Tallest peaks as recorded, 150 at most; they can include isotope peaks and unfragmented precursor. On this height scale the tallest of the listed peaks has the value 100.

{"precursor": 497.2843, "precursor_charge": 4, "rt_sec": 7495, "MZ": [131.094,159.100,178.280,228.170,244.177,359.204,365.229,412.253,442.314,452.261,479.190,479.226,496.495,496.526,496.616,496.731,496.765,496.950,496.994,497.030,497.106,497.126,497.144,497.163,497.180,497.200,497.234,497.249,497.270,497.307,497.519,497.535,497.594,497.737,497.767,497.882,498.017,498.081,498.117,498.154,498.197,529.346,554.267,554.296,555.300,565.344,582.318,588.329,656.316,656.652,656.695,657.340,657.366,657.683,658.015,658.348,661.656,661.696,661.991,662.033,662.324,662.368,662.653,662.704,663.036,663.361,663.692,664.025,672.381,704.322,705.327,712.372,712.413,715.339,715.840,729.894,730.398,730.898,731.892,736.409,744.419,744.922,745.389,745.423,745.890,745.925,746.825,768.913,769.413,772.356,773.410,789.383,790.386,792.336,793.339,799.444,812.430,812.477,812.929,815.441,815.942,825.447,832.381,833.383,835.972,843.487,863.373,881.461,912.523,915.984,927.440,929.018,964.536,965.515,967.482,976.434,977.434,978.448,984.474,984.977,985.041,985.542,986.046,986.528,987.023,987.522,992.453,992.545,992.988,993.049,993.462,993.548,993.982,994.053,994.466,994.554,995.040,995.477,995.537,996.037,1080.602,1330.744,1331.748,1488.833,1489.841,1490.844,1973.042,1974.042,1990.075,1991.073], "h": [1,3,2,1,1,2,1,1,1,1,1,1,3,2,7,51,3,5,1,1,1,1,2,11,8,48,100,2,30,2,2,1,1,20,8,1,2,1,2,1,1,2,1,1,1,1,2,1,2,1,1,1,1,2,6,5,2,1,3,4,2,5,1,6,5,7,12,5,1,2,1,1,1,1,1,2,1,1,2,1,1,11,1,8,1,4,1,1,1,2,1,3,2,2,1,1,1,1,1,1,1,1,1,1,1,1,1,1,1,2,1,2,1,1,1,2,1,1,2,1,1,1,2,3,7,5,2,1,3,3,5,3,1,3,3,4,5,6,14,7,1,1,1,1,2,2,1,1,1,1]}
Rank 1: FHLLVANRDFIDSVLVK
Est. probability: 90%
PTMs: none
Mass error: -0.9 ppm
Intensity explained: 3%
Bond coverage: 6 of 16
Species: Mus musculus
Order taken from the database: F1-H2, L3-N7, R8-I11, V14-V16
Interpreted peaks: z(1) 131.094; z(4) 442.314; z(5) 529.346; z(10) 2+ 588.329; c(11) 2+ 672.381; c(12) 2+ 729.894; c(12) 2+ 13C 730.398; c(12) 2+ 13C2 730.898; c(13) 2+ 773.410; c(7) 812.477; z(15) 2+ 843.487; c(16) 2+ 929.018

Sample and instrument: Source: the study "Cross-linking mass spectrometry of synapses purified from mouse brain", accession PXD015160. The origin of the sample is Mus musculus. Sample conditions: material: hippocampal synaptosomes; treatment: DSSO cross-linking. Proteins were proteolysed with trypsin. The peptide ions were fragmented by ETD; the mass spectrometer was LTQ Orbitrap.